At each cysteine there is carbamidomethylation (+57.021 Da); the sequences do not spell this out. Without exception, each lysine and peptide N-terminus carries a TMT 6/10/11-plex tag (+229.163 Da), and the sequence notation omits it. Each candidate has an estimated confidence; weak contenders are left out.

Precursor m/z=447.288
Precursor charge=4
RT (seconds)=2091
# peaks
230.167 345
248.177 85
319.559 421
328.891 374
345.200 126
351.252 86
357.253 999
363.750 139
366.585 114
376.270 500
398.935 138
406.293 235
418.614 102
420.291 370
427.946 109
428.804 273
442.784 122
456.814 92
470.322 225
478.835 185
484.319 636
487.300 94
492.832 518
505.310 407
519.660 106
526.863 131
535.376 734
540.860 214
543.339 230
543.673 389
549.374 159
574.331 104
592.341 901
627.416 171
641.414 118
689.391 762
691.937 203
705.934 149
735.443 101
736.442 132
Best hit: KRIQLPSEK (99%)
Modifications: only the fixed ones
Matched intensity: 59%
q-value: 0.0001
Protein match: Gamma-aminobutyric acid receptor-associated protein-like 2 (Gabarapl2, P60521)
Measured neutral mass: 1785.123 Da
Order taken from the database: K1-I3
Peak labels: 230.17 (whole tag), 328.89 (b4(3+)), 345.20 (y4(2+)), 363.75 (b2-NH3(2+)), 366.59 (b5(3+)), 376.27 (y1), 398.94 (b6(3+)), 420.29 (b3-NH3(2+)), 427.95 (b7(3+)), 428.80 (b3(2+)), 442.78 (precursor-H2O(4+)), 484.32 (b4-NH3(2+)), 487.30 (y2-H2O), 492.83 (b4(2+)), 505.31 (y2), 540.86 (b5-NH3(2+)), 549.37 (b5(2+)), 574.33 (y3-H2O), 592.34 (y3), 641.41 (b7(2+)), 689.39 (y4), 705.93 (b8(2+))

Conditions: The sample derives from Mus musculus. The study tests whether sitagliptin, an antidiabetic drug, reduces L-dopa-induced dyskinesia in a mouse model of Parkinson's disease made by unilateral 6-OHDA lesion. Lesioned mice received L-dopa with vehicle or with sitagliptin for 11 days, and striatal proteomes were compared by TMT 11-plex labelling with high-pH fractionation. The sample: run type: fraction series; material: striatum; mixed conditions: vehicle + L-dopa and sitagliptin + L-dopa; fraction: fraction 01. Enzyme: trypsin. The instrument in this experiment was Orbitrap Exploris 240; ions were fragmented by HCD.